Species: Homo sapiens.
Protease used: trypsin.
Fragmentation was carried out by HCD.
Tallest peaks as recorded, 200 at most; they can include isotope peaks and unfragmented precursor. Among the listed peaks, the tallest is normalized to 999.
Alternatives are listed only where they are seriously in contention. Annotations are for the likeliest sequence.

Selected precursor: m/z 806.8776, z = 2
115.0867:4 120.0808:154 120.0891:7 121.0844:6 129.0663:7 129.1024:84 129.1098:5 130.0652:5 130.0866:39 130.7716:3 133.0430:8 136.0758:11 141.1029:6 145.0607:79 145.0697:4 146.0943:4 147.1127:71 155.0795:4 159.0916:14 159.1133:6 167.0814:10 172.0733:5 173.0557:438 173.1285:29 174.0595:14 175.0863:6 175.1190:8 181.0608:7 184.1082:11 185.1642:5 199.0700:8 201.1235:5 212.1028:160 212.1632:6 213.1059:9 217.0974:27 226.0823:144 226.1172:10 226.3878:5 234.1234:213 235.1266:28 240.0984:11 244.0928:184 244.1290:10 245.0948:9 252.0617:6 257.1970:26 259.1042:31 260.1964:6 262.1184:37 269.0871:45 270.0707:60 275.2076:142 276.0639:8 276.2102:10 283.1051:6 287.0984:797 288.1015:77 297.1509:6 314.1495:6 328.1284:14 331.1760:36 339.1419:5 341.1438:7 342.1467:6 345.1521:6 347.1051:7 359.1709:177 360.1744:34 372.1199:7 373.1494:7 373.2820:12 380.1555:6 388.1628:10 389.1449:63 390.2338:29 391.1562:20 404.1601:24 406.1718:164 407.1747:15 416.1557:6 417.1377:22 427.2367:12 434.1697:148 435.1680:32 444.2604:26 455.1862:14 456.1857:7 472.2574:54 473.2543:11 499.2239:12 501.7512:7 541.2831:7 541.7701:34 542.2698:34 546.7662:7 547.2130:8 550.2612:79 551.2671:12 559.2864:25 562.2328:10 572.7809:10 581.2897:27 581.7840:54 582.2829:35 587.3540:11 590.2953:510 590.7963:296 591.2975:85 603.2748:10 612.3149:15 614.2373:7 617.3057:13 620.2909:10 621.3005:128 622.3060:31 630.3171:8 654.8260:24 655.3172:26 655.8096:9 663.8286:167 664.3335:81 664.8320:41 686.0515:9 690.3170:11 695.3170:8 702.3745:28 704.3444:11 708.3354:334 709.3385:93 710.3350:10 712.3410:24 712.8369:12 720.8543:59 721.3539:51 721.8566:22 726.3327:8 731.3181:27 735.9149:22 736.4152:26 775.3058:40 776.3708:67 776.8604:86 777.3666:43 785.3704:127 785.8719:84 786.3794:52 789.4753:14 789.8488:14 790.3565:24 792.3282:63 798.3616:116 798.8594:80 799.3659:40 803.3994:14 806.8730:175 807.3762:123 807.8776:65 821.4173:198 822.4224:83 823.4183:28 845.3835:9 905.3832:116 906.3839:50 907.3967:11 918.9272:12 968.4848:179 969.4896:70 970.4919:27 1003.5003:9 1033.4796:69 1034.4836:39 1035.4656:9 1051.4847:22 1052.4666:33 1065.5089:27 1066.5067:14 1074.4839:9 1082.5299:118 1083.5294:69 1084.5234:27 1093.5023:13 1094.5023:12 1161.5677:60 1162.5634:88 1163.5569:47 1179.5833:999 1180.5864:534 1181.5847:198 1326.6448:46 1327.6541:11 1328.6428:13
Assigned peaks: {"147.1127": "y1", "275.2076": "y2", "390.2338": "y3", "550.2612": "y4", "621.3005": "y5", "708.3354": "y6", "821.4173": "y7", "968.4848": "y8", "1082.5299": "y9", "541.7701": "y9^2", "1179.5833": "y10", "590.2953": "y10^2", "1326.6448": "y11", "663.8286": "y11^2", "720.8543": "y12^2", "173.0557": "b1", "287.0984": "b2", "434.1697": "b3", "792.3282": "b6", "129.1024": "y1-18", "130.0866": "y1-17", "257.1970": "y2-18", "690.3170": "y6-18", "803.3994": "y7-18", "1065.5089": "y9-17", "1161.5677": "y10-18", "1162.5634": "y10-17", "581.2897": "y10-18^2", "581.7840": "y10-17^2", "654.8260": "y11-18^2", "655.3172": "y11-17^2", "712.3410": "y12-17^2", "269.0871": "b2-18", "270.0707": "b2-17", "416.1557": "b3-18", "417.1377": "b3-17", "775.3058": "b6-17", "145.0607": "a1", "259.1042": "a2", "406.1718": "a3", "798.3616": "p-17^2", "806.8730": "p^2", "173.1285": "int(LS-28)", "184.1082": "int(PN-28)", "201.1235": "int(LS)", "212.1028": "int(PN)", "234.1234": "int(NF-28)", "244.1290": "int(DK)", "262.1184": "int(NF)", "276.0639": "int(C[Carbamidomethyl]D)", "359.1709": "int(NFP)", "404.1601": "int(C[Carbamidomethyl]DK)", "472.2574": "int(PNFL)", "559.2864": "int(PNFLS)", "120.0808": "F immonium", "133.0430": "C(cam) immonium", "121.0844": "F immonium isotope", "174.0595": "b1 isotope", "213.1059": "int(PN) isotope", "235.1266": "int(NF-28) isotope", "276.2102": "y2 isotope", "288.1015": "b2 isotope", "360.1744": "int(NFP) isotope", "407.1747": "a3 isotope", "542.2698": "y9^2 isotope", "551.2671": "y4 isotope", "582.2829": "y10-17^2 isotope", "590.7963": "y10^2 isotope", "591.2975": "y10^2 2nd isotope", "622.3060": "y5 isotope", "664.3335": "y11^2 isotope", "664.8320": "y11^2 2nd isotope", "709.3385": "y6 isotope", "712.8369": "y12-17^2 isotope", "721.3539": "y12^2 isotope", "721.8566": "y12^2 2nd isotope", "798.8594": "p-17^2 isotope", "799.3659": "p-17^2 2nd isotope", "807.3762": "p^2 isotope", "807.8776": "p^2 2nd isotope", "822.4224": "y7 isotope", "823.4183": "y7 2nd isotope", "969.4896": "y8 isotope", "970.4919": "y8 2nd isotope", "1066.5067": "y9-17 isotope", "1083.5294": "y9 isotope", "1084.5234": "y9 2nd isotope", "1163.5569": "y10-17 isotope", "1180.5864": "y10 isotope", "1181.5847": "y10 2nd isotope", "1327.6541": "y11 isotope"}
Putative IDs:
1) [Carbamyl]-ENFPNFLSAC[Carbamidomethyl]DKK (99%)
Elemental formula: C70H105N19O23S
Intensity explained: 81%
Stretches of unproven order: none